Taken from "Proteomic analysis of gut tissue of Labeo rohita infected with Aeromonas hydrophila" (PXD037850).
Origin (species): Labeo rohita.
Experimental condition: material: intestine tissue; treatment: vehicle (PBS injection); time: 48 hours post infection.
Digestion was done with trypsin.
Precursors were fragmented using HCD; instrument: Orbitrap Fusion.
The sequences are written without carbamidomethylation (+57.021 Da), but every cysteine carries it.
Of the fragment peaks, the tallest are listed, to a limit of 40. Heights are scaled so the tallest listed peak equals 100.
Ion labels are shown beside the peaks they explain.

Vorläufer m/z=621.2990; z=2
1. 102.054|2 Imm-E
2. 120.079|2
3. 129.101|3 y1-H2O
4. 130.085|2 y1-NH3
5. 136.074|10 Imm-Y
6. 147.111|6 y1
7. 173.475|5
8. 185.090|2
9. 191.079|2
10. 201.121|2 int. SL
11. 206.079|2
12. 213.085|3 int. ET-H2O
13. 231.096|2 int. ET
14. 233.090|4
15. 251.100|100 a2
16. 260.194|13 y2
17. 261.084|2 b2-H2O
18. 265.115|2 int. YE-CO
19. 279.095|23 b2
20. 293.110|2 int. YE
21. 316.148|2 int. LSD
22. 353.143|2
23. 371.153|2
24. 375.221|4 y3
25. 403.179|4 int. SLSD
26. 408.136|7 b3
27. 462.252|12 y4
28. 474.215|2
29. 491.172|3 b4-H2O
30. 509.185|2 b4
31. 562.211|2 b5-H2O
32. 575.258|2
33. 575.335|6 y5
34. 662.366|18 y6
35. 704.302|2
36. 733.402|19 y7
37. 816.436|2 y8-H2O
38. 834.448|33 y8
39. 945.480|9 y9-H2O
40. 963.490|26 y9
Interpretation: DYETASLSDIK (confidence 99%)
PTMs: none
Elemental formula: C53H84N12O22
Monoisotopic mass: 1240.5823 Da
Error: +0.9 ppm
Explained intensity: 93%
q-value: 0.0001
Taxon: Labeo rohita
Measured neutral mass: 1240.583 Da
Order not fixed by the main ion series: D1-Y2